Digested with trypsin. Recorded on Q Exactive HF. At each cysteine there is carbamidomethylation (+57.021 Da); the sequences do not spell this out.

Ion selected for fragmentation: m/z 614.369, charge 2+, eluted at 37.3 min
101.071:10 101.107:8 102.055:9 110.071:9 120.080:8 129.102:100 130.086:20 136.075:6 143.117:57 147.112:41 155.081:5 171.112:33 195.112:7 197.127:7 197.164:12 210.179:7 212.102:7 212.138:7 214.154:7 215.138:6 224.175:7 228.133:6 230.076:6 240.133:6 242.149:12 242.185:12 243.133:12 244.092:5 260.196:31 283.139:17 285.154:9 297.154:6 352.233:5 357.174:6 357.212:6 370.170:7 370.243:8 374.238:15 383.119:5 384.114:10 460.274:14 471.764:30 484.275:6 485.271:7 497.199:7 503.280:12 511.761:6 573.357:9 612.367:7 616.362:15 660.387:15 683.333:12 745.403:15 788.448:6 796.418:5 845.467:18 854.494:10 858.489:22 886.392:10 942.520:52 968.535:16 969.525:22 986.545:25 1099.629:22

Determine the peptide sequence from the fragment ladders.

The precursor at m/z 614.369, charge 2+, has a neutral mass of 1226.723 Da.

With water plus a proton (19.018) as the starting point, the y ladder from the C-terminus reads:
y1 147.112: +128.094 = K
y2 260.196: +113.084 = L/I
y3 374.238: +114.042 = N
y4 503.280: +129.042 = E
y5 616.362: +113.082 = L/I
y6 745.403: +129.041 = E
y7 858.489: +113.086 = L/I
y8 986.545: +128.056 = Q
y9 1099.629: +113.084 = L/I
Final y -> MH+: 128.10 = K

We read the b series from the N-terminus, starting from a proton (1.007):
b2 242.185: +241.178 = a gap consistent with K + L/I
b3 370.243: +128.058 = Q
b5 612.367: +242.124 = a gap consistent with E + L/I, or K + N
b7 854.494: +242.127 = a gap consistent with E + L/I, or K + N
b8 968.535: +114.041 = N
Spacing between the final b ion and MH+ minus water: 241.19 = a gap consistent with K + L/I

Match: KLQLEIENLK, calculated mass 1226.723 Da. These steps cannot tell L from I.

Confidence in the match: firm
Identified fragments: 129.102 = y1-H2O, 147.112 = y1, 260.196 = y2, 986.545 = y8, 1099.629 = y9, 969.525 = y8-NH3, 858.489 = y7, 130.086 = y1-NH3, 968.535 = b8, 374.238 = y3, 616.362 = y5, 745.403 = y6, 242.185 = b2, 503.280 = y4, 101.071 = imm. Q, 854.494 = b7, 102.055 = imm. E, 101.107 = a1, 370.243 = b3, 612.367 = b5, 485.271 = y4-H2O, 224.175 = b2-H2O, 357.212 = y3-NH3, 357.174 = IEN internal, 484.275 = LQLE internal, 352.233 = b3-H2O